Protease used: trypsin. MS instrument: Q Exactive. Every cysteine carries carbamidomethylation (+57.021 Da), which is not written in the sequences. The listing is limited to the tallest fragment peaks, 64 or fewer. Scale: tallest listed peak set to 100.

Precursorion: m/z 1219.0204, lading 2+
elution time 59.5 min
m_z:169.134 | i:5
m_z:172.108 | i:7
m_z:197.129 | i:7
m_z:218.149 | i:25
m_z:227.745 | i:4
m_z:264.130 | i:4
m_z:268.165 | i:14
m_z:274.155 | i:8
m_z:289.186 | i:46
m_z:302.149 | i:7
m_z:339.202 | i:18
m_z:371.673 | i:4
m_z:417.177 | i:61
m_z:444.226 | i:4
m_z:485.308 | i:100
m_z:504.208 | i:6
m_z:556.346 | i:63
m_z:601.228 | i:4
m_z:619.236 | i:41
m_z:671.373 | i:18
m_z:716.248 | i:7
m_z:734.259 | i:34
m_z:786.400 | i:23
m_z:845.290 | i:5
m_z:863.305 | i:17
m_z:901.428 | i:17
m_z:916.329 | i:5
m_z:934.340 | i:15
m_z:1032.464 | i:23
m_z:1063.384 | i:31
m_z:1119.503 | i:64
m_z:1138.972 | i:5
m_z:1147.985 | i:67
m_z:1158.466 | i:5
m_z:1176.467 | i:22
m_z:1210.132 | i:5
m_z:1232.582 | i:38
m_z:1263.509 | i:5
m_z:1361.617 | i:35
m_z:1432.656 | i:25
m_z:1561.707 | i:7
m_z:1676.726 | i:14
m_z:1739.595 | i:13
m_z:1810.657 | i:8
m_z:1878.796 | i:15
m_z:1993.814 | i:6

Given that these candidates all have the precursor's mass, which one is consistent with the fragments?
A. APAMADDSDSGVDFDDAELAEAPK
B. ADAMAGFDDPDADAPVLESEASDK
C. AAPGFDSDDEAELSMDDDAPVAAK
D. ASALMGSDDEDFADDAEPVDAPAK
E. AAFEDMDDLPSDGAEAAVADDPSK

Result: C, AAPGFDSDDEAELSMDDDAPVAAK.

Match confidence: high
Labelled peaks: internal PV-CO (169.134), internal PV (197.129), y2 (218.149), internal APV (268.165), y3 (289.186), internal PGF (302.149), internal APVA (339.202), internal PGFD (417.177), b5 (444.226), y5 (485.308), internal PGFDS (504.208), y6 (556.346), internal PGFDSD (619.236), y7 (671.373), y8 (786.400), y9 (901.428), y10 (1032.464), y11 (1119.503), y22-H2O++ (1138.972), y22++ (1147.985), y12 (1232.582), y13 (1361.617), y14 (1432.656), y15 (1561.707), y16 (1676.726), y18 (1878.796), y19 (1993.814)